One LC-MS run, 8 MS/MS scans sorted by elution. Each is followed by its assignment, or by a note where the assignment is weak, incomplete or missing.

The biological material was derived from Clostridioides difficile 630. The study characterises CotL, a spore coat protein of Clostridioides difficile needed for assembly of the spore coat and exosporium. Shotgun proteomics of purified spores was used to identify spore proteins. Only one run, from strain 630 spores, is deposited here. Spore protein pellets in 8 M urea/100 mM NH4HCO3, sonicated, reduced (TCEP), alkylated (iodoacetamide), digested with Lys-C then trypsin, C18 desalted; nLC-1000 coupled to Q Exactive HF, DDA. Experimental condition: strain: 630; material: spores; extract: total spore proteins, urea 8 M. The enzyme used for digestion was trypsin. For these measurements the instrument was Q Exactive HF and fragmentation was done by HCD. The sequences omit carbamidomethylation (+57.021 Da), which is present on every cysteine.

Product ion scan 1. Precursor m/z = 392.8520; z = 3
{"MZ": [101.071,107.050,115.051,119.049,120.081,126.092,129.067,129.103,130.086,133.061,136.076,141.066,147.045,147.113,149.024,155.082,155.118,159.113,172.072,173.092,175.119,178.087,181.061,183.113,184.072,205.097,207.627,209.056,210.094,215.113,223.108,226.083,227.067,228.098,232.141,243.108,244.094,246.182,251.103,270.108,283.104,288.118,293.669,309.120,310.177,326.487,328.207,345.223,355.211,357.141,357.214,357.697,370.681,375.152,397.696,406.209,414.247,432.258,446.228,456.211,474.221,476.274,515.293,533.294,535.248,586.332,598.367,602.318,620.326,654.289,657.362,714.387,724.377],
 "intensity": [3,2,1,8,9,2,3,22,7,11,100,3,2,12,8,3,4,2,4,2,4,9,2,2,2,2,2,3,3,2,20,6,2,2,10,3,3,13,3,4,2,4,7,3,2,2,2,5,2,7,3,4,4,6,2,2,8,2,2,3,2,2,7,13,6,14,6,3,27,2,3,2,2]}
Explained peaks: -
First choice: not identified
Measured neutral mass: 1175.534 Da

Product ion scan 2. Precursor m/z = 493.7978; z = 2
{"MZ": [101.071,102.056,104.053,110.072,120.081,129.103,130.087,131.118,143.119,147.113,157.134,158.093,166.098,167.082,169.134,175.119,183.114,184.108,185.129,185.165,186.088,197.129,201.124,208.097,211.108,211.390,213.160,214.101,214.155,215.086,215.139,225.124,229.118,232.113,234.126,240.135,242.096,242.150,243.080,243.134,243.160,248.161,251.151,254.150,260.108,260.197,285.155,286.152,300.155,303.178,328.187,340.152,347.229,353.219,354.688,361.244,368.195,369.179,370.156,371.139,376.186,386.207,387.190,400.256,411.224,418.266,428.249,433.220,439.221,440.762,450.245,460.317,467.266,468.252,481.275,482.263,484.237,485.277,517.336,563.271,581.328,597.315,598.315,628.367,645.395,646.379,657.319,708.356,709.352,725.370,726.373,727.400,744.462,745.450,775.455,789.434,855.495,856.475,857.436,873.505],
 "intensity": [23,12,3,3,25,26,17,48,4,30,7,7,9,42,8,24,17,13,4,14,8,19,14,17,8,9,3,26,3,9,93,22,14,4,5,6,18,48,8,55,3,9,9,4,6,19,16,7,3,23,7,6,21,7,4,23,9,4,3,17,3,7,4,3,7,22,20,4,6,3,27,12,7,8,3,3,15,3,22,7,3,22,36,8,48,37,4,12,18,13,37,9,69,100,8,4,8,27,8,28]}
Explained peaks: [(147.113, "y(1) +K"), (260.197, "y(2) +L"), (347.229, "y(3) +S"), (418.266, "y(4) +A"), (517.336, "y(5) +V"), (646.379, "y(6) +E"), (745.450, "y(7) +V"), (873.505, "y(8) +Q"), (242.150, "b(2) +LQ"), (727.400, "b(7)"), (129.103, "y(1)-H2O"), (130.087, "y(1)-NH3"), (400.256, "y(4)-H2O"), (201.124, "y(4)-NH3²⁺"), (628.367, "y(6)-H2O"), (855.495, "y(8)-H2O"), (856.475, "y(8)-NH3"), (428.249, "y(8)-H2O²⁺"), (225.124, "b(2)-NH3"), (214.155, "a(2)"), (300.155, "int(EVA)"), (328.187, "int(VEV)"), (387.190, "int(EVAS)"), (101.071, "immonium Q"), (102.056, "immonium E")]
First choice: LQVEVASLK
P(correct): 0.99
Mods: none; Elemental formula: C44H79N11O14; Calculated monoisotopic mass: 985.5808 Da; Explained intensity: 33%; Bonds covered: 8 of 8; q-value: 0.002; Measured neutral mass: 985.581 Da
Further peaks fit a co-eluting peptide: QMQFFGAR (2+), giving y(1) 175.119, b(2) 260.108, y(3) 303.178, y(4) 450.245, y(5) 597.315, y(6) 725.370

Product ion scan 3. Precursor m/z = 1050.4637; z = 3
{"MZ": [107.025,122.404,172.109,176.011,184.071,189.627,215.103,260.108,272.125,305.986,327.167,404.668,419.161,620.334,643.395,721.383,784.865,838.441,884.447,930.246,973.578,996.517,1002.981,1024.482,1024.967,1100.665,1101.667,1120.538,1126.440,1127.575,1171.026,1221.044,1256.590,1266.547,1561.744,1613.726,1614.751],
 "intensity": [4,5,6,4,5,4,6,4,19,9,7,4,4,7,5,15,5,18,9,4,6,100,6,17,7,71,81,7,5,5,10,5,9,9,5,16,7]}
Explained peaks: [(620.334, "y(6)"), (721.383, "y(7) +T"), (884.447, "y(8) +Y"), (1127.575, "y(10) +DK"), (1256.590, "y(11) +E"), (1561.744, "y(14) +ASF"), (1266.547, "y(22)²⁺"), (215.103, "b(2) +VD"), (272.125, "b(3) +G"), (419.161, "b(4) +M(ox)")]
First choice: VDGM(ox)QATTTENTYCASFEDKYTSGITSR
P(correct): 0.90
Mods: oxidation on M4; Elemental formula: C130H201N35O52S2; Calculated monoisotopic mass: 3148.3601 Da; Explained intensity: 17%; Bonds covered: 10 of 27; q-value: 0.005; Protein match: DUF1540 domain-containing protein (CD630_23750, Q185P6); Measured neutral mass: 3148.369 Da

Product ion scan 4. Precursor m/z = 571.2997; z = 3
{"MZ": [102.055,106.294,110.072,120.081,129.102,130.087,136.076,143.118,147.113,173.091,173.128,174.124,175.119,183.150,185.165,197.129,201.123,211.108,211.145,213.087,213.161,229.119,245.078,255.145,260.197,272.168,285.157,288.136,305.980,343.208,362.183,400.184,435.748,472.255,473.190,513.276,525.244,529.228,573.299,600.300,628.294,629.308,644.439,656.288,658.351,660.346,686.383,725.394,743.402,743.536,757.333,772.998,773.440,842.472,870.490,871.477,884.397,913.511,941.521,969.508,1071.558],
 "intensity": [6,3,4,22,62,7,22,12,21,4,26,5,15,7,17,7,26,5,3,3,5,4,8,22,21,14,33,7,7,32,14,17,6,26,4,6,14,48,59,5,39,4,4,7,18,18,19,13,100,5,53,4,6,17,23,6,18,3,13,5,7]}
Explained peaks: -
First choice: not identified
Measured neutral mass: 1710.877 Da

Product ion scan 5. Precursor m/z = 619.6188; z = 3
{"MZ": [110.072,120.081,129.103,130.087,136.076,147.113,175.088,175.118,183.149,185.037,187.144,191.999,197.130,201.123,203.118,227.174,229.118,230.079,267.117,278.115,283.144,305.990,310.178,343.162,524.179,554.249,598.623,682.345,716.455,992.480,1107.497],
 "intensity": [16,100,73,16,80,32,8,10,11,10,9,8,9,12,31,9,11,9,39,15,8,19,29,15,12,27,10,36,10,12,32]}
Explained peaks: [(147.113, "y(1) +K"), (310.178, "y(2) +Y"), (554.249, "y(4) +DE"), (682.345, "y(5) +K"), (992.480, "y(7) +FY"), (1107.497, "y(8) +D"), (524.179, "b(4)"), (129.103, "y(1)-H2O"), (130.087, "y(1)-NH3"), (267.117, "a(2)"), (201.123, "int(DI-CO)"), (229.118, "int(DI)"), (230.079, "int(ND)"), (343.162, "int(NDI)"), (120.081, "immonium F"), (136.076, "immonium Y")]
First choice: M(ox)FNDIIDFYKDEYK
P(correct): 0.98
Mods: oxidation on M1; Elemental formula: C86H121N17O27S; Calculated monoisotopic mass: 1855.8339 Da; Explained intensity: 75%; Bonds covered: 7 of 13; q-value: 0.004; Protein match: Alpha/beta hydrolase (CD630_21810, Q185W9); Measured neutral mass: 1855.835 Da

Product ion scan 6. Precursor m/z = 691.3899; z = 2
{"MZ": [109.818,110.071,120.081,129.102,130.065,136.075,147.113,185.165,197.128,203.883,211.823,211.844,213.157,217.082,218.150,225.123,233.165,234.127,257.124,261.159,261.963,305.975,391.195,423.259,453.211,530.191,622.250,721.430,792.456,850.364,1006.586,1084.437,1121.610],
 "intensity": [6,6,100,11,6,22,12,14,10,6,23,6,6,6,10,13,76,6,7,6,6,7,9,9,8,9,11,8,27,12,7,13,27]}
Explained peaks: [(147.113, "y(1) +K"), (423.259, "y(3) +YL"), (721.430, "y(6) +ANI"), (792.456, "y(7) +A"), (1006.586, "y(9) +TI"), (1121.610, "y(10) +D"), (261.159, "b(2) +FI"), (129.102, "y(1)-H2O"), (233.165, "a(2)"), (217.082, "int(DT)"), (257.124, "int(AAN)"), (391.195, "int(NIY)"), (120.081, "immonium F"), (136.075, "immonium Y")]
First choice: FIDTIAANIYLK
P(correct): 0.90
Mods: none; Elemental formula: C66H104N14O18; Calculated monoisotopic mass: 1380.7653 Da; Explained intensity: 65%; Bonds covered: 6 of 11; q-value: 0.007; Protein match: Lon protease (lon, Q180E4); Measured neutral mass: 1380.765 Da

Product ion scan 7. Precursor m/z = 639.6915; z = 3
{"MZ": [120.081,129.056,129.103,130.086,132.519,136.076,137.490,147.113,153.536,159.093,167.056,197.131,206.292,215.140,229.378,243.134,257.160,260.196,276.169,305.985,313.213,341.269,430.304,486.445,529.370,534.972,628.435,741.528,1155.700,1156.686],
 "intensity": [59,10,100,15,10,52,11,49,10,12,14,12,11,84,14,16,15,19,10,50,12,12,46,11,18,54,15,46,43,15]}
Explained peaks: [(147.113, "y(1) +K"), (260.196, "y(2) +L"), (430.304, "y(4) +GI"), (529.370, "y(5) +V"), (628.435, "y(6) +V"), (741.528, "y(7) +L"), (1155.700, "y(11)"), (243.134, "b(2) +IE"), (129.103, "y(1)-H2O"), (130.086, "y(1)-NH3"), (215.140, "a(2)"), (276.169, "int(FK)"), (120.081, "immonium F")]
First choice: IEEDFKGEDLLVVGILK
P(correct): 0.99
Mods: none; Elemental formula: C88H145N19O28; Calculated monoisotopic mass: 1916.0506 Da; Explained intensity: 61%; Bonds covered: 8 of 16; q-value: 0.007; Protein match: Hypoxanthine phosphoribosyltransferase (hpt, Q183C4); Measured neutral mass: 1916.053 Da

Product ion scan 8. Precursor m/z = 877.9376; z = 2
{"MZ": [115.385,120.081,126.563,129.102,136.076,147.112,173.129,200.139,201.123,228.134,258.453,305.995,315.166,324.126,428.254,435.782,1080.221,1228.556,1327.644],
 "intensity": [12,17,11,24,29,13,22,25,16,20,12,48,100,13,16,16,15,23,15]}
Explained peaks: [(147.112, "y(1) +K"), (1228.556, "y(10)"), (1327.644, "y(11) +V"), (201.123, "b(2) +SI"), (315.166, "b(3) +N"), (428.254, "b(4) +L"), (129.102, "y(1)-H2O"), (173.129, "a(2)"), (200.139, "int(IN-CO)"), (228.134, "int(IN)"), (136.076, "immonium Y")]
First choice: SINLVLMDAYDMIEK
P(correct): 0.90
Mods: none; Elemental formula: C77H127N17O25S2; Calculated monoisotopic mass: 1753.8630 Da; Explained intensity: 68%; Bonds covered: 5 of 14; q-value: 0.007; Protein match: Replicative DNA helicase (dnaC, Q181Q8); Measured neutral mass: 1753.861 Da